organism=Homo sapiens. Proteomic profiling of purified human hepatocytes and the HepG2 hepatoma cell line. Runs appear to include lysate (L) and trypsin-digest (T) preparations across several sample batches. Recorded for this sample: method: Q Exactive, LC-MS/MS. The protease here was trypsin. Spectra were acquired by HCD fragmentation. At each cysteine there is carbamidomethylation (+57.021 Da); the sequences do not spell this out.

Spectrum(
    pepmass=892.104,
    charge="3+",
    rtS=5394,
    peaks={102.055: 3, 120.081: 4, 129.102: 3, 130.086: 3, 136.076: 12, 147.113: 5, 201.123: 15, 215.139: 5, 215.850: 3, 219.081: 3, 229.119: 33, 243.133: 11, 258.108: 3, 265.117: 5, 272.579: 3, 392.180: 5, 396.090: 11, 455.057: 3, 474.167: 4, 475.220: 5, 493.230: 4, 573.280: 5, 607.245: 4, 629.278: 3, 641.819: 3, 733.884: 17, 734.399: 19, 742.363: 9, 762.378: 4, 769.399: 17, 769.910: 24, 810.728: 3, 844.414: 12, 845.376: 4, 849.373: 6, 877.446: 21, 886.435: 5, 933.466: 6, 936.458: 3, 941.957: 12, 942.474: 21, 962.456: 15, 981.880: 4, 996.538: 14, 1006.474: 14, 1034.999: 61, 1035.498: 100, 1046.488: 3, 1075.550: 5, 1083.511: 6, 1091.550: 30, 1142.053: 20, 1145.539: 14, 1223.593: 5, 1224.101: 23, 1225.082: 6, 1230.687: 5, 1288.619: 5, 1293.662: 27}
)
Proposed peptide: VEYTLGEESEAPGQRALPSEELNR
Est. probability: 90%
PTMs: none | Matched intensity: 60% | Backbone bonds with an ion: 10 of 23 | Protein match: Eukaryotic translation initiation factor 4 gamma 1 (EIF4G1, Q04637) | Species: Homo sapiens | Precursor neutral mass: 2673.290 Da
Fragment assignments: immonium E = 102.055; immonium Y = 136.076; a2 = 201.123; internal-TL = 215.139; b2 = 229.119; internal-EL = 243.133; internal-YT = 265.117; b3 = 392.180; b4-H2O = 475.220; b4 = 493.230; y13 2+ = 733.884; y14 2+ = 769.399; y7 = 844.414; y16 2+ = 877.446; parent-NH3 3+ = 886.435; y17-NH3 2+ = 933.466; y17 2+ = 941.957; y18 2+ = 1006.474; y19 2+ = 1034.999; y19 2+ isotope = 1035.498; y20 2+ = 1091.550; y21 2+ = 1142.053; y22 2+ = 1223.593